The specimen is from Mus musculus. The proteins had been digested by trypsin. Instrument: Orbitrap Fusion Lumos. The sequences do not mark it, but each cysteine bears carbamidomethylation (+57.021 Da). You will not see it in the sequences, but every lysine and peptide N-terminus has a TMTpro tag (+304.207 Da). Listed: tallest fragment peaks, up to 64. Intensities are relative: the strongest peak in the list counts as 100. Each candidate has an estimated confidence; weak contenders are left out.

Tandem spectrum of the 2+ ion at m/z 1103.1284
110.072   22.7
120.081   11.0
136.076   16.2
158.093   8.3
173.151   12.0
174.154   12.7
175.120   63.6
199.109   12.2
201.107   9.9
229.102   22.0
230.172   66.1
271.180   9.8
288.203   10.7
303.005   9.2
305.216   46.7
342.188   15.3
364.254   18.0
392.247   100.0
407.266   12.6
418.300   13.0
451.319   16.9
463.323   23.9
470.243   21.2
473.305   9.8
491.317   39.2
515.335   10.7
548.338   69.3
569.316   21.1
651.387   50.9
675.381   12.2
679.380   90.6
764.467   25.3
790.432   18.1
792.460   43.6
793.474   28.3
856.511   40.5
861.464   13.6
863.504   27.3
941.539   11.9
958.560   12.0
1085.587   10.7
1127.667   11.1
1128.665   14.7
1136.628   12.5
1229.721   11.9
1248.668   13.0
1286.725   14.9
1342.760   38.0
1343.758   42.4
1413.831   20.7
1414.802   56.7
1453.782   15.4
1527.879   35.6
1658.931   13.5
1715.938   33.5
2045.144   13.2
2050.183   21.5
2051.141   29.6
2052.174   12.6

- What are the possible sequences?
  SVGMIAGGTGITPMLQVIR
Confidence in the match: 0.99

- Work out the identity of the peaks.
  y1 = 175.120; y2 = 288.203; y4 = 515.335; y7 = 856.511; y10 = 1127.667; y13 = 1342.760; b1 = 392.247; b2 = 491.317; b3 = 548.338; b4 = 679.380; b5 = 792.460; b6 = 863.504; y1-NH3 = 158.093; y2-NH3 = 271.180; b2-H2O = 473.305; a1 = 364.254; a2 = 463.323; a4 = 651.387; a5 = 764.467; internal TP = 199.109; internal PM-CO = 201.107; internal PM = 229.102; internal PML = 342.188; internal PMLQ = 470.243; internal PMLQV = 569.316; whole tag = 305.216; y10 iso1 = 1128.665; y13 iso1 = 1343.758

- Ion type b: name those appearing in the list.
  b1, b2, b3, b4, b5 and b6.